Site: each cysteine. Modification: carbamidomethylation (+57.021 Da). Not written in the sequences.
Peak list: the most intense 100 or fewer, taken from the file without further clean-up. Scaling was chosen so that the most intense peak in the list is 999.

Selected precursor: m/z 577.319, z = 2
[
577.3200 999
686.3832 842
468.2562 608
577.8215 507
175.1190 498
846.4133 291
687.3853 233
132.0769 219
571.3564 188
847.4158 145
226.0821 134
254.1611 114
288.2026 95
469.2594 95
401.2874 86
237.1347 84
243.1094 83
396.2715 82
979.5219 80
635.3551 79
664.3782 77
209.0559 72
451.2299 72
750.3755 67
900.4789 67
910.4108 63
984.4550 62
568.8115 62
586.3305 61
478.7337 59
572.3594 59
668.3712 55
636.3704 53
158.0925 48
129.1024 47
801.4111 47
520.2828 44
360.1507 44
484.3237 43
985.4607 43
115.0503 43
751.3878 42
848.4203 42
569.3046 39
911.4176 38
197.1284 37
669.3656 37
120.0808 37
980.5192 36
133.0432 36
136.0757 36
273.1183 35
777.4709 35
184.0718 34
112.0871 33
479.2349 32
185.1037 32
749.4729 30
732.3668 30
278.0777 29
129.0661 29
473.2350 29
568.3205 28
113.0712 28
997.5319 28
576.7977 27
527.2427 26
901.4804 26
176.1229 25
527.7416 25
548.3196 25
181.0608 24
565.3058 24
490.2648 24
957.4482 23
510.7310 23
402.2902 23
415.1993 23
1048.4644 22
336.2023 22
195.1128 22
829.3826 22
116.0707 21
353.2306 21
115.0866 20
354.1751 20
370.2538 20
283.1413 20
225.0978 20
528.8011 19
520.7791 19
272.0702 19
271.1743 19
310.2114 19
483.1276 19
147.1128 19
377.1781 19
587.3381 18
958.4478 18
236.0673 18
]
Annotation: 175.1190 -> y1 +R, 377.1781 -> y3 +SD, 490.2648 -> y4 +L, 686.3832 -> y6 +PV, 801.4111 -> y7 +D, 900.4789 -> y8 +V, 254.1611 -> b2 +PR, 353.2306 -> b3 +V, 468.2562 -> b4 +D, 565.3058 -> b5 +P, 664.3782 -> b6 +V, 979.5219 -> b9 +LSD, 158.0925 -> y1-NH3, 273.1183 -> y2-NH3, 360.1507 -> y3-NH3, 473.2350 -> y4-NH3, 668.3712 -> y6-H2O, 520.2828 -> y9-NH3^2+, 237.1347 -> b2-NH3, 336.2023 -> b3-NH3, 451.2299 -> b4-NH3, 568.3205 -> prec-H2O^2+, 568.8115 -> prec-NH3^2+, 577.3200 -> prec^2+, 197.1284 -> int(PV), 310.2114 -> int(PVL), 112.0871 -> immonium R-NH3, 176.1229 -> y1 isotope, 469.2594 -> b4 isotope, 577.8215 -> prec^2+ isotope, 687.3853 -> y6 isotope, 901.4804 -> y8 isotope, 980.5192 -> b9 isotope
Match: PRVDPVLSDR (99%)
Elemental formula: C49H84N16O16
Explained intensity: 60%
Neutral mass: 1152.623 Da
Order not fixed by the main ion series: P1-R2, S8-D9

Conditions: Fragmentation was carried out by HCD. No biological sample was used; the peptides were synthesised.